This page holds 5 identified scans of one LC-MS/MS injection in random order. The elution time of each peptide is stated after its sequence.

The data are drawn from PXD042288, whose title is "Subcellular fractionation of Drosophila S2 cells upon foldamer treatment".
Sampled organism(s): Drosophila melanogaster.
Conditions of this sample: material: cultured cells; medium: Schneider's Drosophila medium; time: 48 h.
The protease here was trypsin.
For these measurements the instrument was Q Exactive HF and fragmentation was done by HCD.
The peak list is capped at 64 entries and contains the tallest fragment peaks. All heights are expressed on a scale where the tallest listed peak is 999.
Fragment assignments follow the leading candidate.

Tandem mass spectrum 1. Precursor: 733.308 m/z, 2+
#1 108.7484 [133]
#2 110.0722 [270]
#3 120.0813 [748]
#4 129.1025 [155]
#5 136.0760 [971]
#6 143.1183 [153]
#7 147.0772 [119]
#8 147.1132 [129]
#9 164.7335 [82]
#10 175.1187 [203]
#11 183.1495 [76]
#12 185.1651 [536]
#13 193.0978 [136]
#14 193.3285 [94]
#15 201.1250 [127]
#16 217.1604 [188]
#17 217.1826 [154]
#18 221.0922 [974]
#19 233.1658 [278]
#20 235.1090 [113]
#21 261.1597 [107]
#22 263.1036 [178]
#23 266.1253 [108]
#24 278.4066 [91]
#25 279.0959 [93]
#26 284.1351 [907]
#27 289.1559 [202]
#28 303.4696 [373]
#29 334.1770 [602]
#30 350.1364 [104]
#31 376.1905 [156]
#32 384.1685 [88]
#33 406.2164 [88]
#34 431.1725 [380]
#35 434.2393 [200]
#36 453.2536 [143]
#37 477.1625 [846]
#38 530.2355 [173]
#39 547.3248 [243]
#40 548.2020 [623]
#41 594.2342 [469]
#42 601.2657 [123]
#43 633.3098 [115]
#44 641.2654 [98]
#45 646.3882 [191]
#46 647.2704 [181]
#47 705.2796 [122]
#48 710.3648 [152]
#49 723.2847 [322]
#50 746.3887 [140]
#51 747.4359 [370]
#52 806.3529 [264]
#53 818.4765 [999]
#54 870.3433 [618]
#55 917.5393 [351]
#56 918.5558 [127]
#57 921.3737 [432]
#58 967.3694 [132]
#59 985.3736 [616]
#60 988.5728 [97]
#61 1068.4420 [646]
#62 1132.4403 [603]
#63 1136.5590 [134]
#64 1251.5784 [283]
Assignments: 147.0772 [y1 +Q], 284.1351 [y2 +H], 431.1725 [y3 +M[+15.9949]], 594.2342 [y4 +Y], 723.2847 [y5 +E], 870.3433 [y6 +F], 985.3736 [y7 +D], 1132.4403 [y8 +F], 221.0922 [b2 +YG], 334.1770 [b3 +L], 266.1253 [y2-H2O], 530.2355 [y4-CH4SO], 806.3529 [y6-CH4SO], 921.3737 [y7-CH4SO], 967.3694 [y7-H2O], 1068.4420 [y8-CH4SO], 193.0978 [a2], 233.1658 [LF-CO internal], 235.1090 [FD-CO internal], 261.1597 [LF internal], 263.1036 [FD internal], 110.0722 [imm. H], 120.0813 [imm. F], 136.0760 [imm. Y]
Possible sequences:
- YGLFDFEYM[+15.9949]HQ (99%)
tR = 59.1 min

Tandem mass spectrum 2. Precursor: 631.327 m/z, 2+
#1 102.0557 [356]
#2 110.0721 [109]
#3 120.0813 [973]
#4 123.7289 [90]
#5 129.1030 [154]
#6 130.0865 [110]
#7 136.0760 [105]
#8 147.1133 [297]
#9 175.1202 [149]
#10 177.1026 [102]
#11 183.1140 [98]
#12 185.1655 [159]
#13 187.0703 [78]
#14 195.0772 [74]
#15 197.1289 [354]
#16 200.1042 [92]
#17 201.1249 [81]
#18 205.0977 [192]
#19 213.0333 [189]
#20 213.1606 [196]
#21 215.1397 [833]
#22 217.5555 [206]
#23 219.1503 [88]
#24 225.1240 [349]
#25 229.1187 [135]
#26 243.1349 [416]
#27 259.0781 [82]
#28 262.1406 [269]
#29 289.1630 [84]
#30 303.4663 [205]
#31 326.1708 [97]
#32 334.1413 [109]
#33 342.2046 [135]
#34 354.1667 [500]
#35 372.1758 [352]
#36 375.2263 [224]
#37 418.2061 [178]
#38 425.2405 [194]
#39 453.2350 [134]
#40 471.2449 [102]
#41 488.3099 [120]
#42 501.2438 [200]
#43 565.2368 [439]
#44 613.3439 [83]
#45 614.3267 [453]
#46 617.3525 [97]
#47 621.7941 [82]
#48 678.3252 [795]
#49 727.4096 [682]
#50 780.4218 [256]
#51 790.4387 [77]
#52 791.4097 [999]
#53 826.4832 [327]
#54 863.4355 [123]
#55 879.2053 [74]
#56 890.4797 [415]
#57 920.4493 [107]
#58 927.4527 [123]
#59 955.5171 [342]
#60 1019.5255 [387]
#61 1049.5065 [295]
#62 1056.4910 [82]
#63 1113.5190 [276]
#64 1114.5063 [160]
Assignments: 175.1202 [y1 +R], 289.1630 [y2 +N], 418.2061 [y3 +Q[+0.9840]], 565.2368 [y4 +M[+15.9949]], 678.3252 [y5 +L], 791.4097 [y6 +L], 890.4797 [y7 +V], 1019.5255 [y8 +E], 243.1349 [b2 +EL], 372.1758 [b3 +E], 471.2449 [b4 +V], 501.2438 [y4-CH4SO], 614.3267 [y5-CH4SO], 727.4096 [y6-CH4SO], 826.4832 [y7-CH4SO], 225.1240 [b2-H2O], 354.1667 [b3-H2O], 453.2350 [b4-H2O], 102.0557 [a1], 215.1397 [a2], 185.1655 [VL-CO internal], 201.1249 [EV-CO internal], 213.1606 [VL internal], 229.1187 [EV internal], 342.2046 [LEV internal]
Possible sequences:
- ELEVLLM[+15.9949]Q[+0.9840]NR (90%)
- ELEVLLM[+15.9949]QN[+0.9840]R (5%)
The peaks do not settle the modification site.
tR = 47.2 min

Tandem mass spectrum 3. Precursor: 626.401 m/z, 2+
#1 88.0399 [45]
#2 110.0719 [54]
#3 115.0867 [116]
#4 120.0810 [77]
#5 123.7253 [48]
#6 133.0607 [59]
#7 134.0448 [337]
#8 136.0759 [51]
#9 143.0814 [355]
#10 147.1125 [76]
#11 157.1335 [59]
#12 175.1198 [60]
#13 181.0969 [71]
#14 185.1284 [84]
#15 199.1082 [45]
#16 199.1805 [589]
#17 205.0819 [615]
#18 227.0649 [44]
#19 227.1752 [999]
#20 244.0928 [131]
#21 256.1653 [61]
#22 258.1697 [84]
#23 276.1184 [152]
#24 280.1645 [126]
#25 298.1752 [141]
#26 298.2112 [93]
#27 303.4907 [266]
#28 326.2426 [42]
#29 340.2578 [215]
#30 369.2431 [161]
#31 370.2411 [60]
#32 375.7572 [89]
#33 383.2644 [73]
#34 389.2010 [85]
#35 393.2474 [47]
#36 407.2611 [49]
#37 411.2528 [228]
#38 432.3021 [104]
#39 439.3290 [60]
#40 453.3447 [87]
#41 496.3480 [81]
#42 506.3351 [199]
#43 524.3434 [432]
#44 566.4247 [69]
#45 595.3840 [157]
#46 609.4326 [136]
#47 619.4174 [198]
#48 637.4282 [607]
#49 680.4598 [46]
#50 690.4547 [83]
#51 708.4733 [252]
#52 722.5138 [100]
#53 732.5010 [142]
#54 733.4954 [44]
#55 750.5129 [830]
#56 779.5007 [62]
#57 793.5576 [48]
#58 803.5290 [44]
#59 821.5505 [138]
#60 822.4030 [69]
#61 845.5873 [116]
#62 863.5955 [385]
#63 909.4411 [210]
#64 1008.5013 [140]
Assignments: 134.0448 [y1 +D], 205.0819 [y2 +A], 276.1184 [y3 +A], 389.2010 [y4 +L], 227.1752 [b2 +LL], 340.2578 [b3 +L], 637.4282 [b6 +PTV], 750.5129 [b7 +L], 863.5955 [b8 +L], 619.4174 [b6-H2O], 732.5010 [b7-H2O], 845.5873 [b8-H2O], 199.1805 [a2], 609.4326 [a6], 722.5138 [a7], 115.0867 [AA-CO internal], 143.0814 [AA internal], 157.1335 [LA-CO internal], 181.0969 [PT-H2O internal], 185.1284 [LA internal], 199.1082 [PT internal], 256.1653 [LAA internal], 280.1645 [PTV-H2O internal], 298.1752 [PTV internal], 298.2112 [LLA internal], 326.2426 [VLL internal], 439.3290 [VLLL internal], 524.3434 [PTVLL internal], 88.0399 [imm. D]
Possible sequences:
- LLLPTVLLLAAD (99%)
tR = 65.4 min

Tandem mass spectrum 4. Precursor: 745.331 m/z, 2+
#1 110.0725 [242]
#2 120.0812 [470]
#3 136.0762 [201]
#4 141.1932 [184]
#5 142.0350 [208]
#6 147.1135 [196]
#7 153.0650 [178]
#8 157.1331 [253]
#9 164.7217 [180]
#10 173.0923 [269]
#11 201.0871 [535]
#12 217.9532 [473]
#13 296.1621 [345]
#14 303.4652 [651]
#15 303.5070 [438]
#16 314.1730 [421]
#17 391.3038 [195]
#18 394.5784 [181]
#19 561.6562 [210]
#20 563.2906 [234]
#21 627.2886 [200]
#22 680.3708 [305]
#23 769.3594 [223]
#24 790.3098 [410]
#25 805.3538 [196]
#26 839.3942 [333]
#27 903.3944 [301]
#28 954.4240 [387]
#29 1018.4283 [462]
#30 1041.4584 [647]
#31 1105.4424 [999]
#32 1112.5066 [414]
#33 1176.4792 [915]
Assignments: 147.1135 [y1 +K], 627.2886 [y5], 790.3098 [y6 +M[+31.9898]], 903.3944 [y7 +L], 1018.4283 [y8 +D], 1105.4424 [y9 +S], 1176.4792 [y10 +A], 201.0871 [b2 +EA], 314.1730 [b3 +L], 839.3942 [y7-CH4SO], 954.4240 [y8-CH4SO], 1041.4584 [y9-CH4SO], 296.1621 [b3-H2O], 173.0923 [a2], 120.0812 [imm. F]
Possible sequences:
- EALASDLM[+31.9898]GM[+15.9949]FEK (90%)
tR = 49.7 min

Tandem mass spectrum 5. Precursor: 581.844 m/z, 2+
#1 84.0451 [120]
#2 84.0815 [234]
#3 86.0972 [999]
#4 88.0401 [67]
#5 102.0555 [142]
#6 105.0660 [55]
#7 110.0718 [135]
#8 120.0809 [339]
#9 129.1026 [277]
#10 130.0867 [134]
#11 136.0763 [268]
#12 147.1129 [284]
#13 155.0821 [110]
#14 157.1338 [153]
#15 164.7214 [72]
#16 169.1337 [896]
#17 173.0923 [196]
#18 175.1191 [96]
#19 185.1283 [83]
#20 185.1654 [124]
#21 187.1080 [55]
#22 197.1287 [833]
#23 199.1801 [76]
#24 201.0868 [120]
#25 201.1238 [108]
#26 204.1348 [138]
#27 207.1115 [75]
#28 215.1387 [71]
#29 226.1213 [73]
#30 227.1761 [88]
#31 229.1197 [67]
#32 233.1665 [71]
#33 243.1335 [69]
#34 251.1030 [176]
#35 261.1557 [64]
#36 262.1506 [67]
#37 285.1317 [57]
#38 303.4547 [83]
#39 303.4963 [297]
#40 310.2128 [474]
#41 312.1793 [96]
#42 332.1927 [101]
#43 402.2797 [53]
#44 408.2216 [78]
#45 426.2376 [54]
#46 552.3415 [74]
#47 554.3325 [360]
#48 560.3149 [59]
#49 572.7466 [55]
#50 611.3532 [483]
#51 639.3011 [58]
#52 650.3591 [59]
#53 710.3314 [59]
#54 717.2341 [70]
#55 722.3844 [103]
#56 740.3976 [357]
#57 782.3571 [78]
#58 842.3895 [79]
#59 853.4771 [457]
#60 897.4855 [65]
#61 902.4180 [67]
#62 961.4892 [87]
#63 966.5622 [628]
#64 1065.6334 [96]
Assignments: 147.1129 [y1 +K], 204.1348 [y2 +G], 554.3325 [y6], 611.3532 [y7 +G], 740.3976 [y8 +E], 853.4771 [y9 +L], 966.5622 [y10 +L], 1065.6334 [y11 +V], 197.1287 [b2 +PV], 310.2128 [b3 +L], 552.3415 [b5 +LE], 129.1026 [y1-H2O], 130.0867 [y1-NH3], 187.1080 [y2-NH3], 722.3844 [y8-H2O], 169.1337 [a2], 155.0821 [GP internal], 199.1801 [LL-CO internal], 215.1387 [LE-CO internal], 227.1761 [LL internal], 243.1335 [LE internal], 84.0451 [imm. E-H2O], 84.0815 [imm. K-NH3], 86.0972 [imm. L/I], 102.0555 [imm. E]
Possible sequences:
- PVLLEGPPGVGK (99%)
tR = 44.7 min